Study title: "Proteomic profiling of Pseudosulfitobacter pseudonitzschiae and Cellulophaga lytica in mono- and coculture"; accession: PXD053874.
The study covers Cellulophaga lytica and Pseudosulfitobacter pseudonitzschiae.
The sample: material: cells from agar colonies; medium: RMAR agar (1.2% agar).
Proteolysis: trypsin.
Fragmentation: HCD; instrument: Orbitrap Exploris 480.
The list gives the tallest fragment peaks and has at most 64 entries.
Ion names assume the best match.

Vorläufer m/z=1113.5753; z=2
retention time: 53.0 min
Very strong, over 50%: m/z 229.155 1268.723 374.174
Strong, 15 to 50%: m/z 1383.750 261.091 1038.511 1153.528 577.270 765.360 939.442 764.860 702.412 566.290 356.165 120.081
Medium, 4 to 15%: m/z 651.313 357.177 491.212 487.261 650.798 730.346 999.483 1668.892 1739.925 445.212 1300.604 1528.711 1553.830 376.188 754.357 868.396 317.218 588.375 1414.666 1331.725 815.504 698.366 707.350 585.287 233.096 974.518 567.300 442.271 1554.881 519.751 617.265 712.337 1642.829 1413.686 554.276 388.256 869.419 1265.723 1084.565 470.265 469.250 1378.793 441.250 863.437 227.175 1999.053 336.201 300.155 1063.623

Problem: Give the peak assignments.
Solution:
- F immonium, 120.081
- y2, 229.155
- b3, 336.201
- internal LNE, 357.177
- internal DFL, 376.188
- internal LLNE, 470.265
- internal DFLD, 491.212
- b10²⁺, 519.751
- b5, 554.276
- b11²⁺, 577.270
- b12²⁺, 650.798
- b13²⁺, 707.350
- b7, 754.357
- b14²⁺, 764.860
- b14²⁺+i, 765.360
- b8, 868.396
- b16-NH3²⁺, 869.419
- b9, 939.442
- b18²⁺, 999.483
- b10, 1038.511
- b11, 1153.528
- b12, 1300.604
- b13, 1413.686
- b14, 1528.711

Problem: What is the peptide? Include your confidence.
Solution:
1. VVHAM(+15.99)EANAVDFLDLLNEPL, probable